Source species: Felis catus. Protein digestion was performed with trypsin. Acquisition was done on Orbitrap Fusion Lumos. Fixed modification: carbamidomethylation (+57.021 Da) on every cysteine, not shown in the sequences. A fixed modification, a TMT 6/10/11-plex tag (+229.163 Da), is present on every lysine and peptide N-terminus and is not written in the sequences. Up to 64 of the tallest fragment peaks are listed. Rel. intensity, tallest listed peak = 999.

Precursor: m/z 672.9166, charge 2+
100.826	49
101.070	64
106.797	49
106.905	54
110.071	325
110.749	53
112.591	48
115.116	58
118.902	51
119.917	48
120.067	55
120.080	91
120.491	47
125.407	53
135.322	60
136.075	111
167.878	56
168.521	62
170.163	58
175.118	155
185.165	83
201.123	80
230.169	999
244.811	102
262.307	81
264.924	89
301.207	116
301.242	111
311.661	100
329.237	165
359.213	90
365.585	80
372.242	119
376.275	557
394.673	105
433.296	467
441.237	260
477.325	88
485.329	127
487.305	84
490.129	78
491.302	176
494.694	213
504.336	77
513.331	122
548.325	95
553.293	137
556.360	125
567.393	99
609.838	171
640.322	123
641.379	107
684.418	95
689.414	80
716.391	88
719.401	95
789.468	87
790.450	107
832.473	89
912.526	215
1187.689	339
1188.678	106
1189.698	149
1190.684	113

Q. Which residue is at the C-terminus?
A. The residue is lysine (K).

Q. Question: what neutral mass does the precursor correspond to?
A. First m/z − 1.00728, then × 2: 1343.819 Da.

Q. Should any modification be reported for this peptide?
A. Yes, it carries deamidation on N7.

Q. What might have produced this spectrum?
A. AAIAQLN[+0.9840]GK, very strong, 99%

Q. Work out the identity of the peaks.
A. 101.070 is Q immonium, 230.169 is tag ion, 301.207 is b(1), 372.242 is b(2), 376.275 is y(1), 433.296 is y(2), 485.329 is b(3), 487.305 is y(7) 2+, 548.325 is y(3), 556.360 is b(4), 684.418 is b(5), 789.468 is y(5), 912.526 is b(7)

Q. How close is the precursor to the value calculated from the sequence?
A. Compared with the calculated m/z (672.9162), the error amounts to +0.6 ppm.

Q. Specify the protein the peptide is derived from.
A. RRM domain-containing protein (RBM14, A0ABI8ARP5), residues 127 to 135.

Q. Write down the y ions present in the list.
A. y1, y2, y3, y5 and y7.

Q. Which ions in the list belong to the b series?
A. b1, b2, b3, b4, b5 and b7.